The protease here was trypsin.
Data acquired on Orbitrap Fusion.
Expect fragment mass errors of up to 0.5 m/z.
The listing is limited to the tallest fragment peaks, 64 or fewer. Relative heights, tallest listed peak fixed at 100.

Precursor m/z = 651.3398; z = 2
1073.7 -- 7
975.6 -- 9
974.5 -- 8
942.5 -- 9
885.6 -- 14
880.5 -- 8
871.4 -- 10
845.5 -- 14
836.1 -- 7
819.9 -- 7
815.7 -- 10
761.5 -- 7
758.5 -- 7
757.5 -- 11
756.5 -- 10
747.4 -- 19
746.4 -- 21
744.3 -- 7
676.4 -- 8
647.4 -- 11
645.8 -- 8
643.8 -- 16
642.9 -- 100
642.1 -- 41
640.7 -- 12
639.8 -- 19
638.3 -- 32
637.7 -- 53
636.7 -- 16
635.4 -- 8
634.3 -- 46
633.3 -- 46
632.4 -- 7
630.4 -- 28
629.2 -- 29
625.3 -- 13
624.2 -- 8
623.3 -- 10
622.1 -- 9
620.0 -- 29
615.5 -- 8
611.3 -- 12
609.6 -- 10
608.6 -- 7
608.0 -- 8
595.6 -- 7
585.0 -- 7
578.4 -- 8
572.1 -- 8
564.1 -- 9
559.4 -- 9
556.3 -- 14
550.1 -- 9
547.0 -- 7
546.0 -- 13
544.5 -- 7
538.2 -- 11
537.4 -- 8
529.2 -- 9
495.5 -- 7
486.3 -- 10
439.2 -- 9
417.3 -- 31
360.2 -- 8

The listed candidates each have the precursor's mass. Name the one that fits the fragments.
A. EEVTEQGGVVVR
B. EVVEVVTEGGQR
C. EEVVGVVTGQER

B, EVVEVVTEGGQR. The counts of b and y ions that match are 1 for A, 13 for B and 1 for C.

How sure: near certain, 99%
Peak labels:
y3	360.2
y4	417.3
b4-H2O	439.2
y10(2+)	537.4
b5-H2O	538.2
b5	556.3
parent-H2O(2+)	642.1
y6	647.4
y7	746.4
b7	756.5
y8	845.5
b8	885.6
b9	942.5
y9	974.5
y10	1073.7